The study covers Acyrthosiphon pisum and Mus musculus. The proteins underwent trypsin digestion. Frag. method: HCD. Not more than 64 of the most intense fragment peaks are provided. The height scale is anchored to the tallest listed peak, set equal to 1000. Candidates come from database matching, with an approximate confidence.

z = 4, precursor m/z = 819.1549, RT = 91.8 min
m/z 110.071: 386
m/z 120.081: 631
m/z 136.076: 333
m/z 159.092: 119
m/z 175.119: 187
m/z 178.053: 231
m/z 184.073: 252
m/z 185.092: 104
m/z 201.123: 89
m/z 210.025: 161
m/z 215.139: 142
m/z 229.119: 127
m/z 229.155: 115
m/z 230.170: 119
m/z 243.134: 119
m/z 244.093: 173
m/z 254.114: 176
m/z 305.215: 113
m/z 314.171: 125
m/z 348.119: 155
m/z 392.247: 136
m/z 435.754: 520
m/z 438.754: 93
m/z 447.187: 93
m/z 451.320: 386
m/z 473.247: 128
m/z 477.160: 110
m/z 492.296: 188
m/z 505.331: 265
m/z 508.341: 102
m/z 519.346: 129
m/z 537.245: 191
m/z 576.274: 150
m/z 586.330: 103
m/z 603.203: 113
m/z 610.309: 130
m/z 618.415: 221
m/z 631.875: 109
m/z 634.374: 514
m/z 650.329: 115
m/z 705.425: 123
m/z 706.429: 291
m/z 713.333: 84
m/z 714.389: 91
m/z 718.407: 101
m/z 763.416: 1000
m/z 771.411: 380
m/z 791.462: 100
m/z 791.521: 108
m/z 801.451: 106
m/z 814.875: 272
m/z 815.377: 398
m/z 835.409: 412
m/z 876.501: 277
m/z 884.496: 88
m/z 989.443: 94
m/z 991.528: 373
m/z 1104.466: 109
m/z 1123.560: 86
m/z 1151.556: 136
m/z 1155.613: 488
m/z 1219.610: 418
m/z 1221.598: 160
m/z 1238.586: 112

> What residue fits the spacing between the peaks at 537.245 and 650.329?
The observed gap, 113.084, agrees with the residue mass of leucine or isoleucine (L/I), 113.084.

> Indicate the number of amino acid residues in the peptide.
Number of residues: 26.

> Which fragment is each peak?
m/z 175.119: y1
m/z 537.245: y4
m/z 650.329: y5
m/z 835.409: y7
m/z 1219.610: y11
m/z 610.309: y11(2+)
m/z 392.247: b1
m/z 505.331: b2
m/z 634.374: b3
m/z 763.416: b4
m/z 876.501: b5
m/z 991.528: b6
m/z 1151.556: b7
m/z 1238.586: b8
m/z 473.247: y4-CH4SO
m/z 586.330: y5-CH4SO
m/z 714.389: y6-CH4SO
m/z 771.411: y7-CH4SO
m/z 884.496: y8-CH4SO
m/z 1155.613: y11-CH4SO
m/z 1123.560: a7
m/z 314.171: internal-IEA
m/z 120.081: imm. F
m/z 305.215: intact tag

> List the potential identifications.
[+304.2071]-SIEELDC[+57.0215]SFNEIEALPSSIGQLTNM[+15.9949]R
Match probability: 0.99